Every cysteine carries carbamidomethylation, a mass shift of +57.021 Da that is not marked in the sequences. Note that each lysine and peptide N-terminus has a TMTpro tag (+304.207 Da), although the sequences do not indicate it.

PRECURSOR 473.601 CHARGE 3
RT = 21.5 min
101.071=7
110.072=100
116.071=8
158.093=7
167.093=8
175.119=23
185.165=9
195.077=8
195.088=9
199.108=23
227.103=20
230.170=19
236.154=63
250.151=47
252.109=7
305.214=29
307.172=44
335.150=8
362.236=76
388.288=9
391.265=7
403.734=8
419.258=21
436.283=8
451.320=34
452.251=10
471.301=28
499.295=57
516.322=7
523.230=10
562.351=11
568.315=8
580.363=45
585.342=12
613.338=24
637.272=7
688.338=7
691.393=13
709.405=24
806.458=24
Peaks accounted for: y(1) = 451.320 | y(2) = 580.363 | y(3) = 709.405 | y(4) = 806.458 | y(4)^2 = 403.734 | b(1) = 362.236 | b(2) = 499.295 | b(2)^2 = 250.151 | b(3) = 613.338 | b(3)^2 = 307.172 | y(2)-H2O = 562.351 | y(3)-H2O = 691.393 | a(2) = 471.301 | a(3) = 585.342 | int. PE-CO = 199.108 | int. PE = 227.103 | int. HN = 252.109 | imm(H) = 110.072 | whole tag = 305.214
Proposed sequence: GHNPEEK
Confidence in the match: near certain
Elemental formula: C49[13C]14H101N13[15N]4O19
Calculated monoisotopic mass: 1417.7811 Da
Intensity explained: 71%
Cleavages seen: 6 of 6
Organism: Homo sapiens
Neutral mass: 1417.781 Da

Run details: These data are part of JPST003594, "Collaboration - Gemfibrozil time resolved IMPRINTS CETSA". The sample comes from Homo sapiens. PC3 cells treated with gemfibrozil or DMSO, heat-challenged at several temperatures, soluble proteins digested, TMT16 labelled and pooled per temperature, fractionated offline, analysed on a Q Exactive. Sample conditions: strain: PC3; fraction: 5. Proteolytic enzyme: trypsin. The peptide ions were fragmented by HCD; the mass spectrometer was Q Exactive.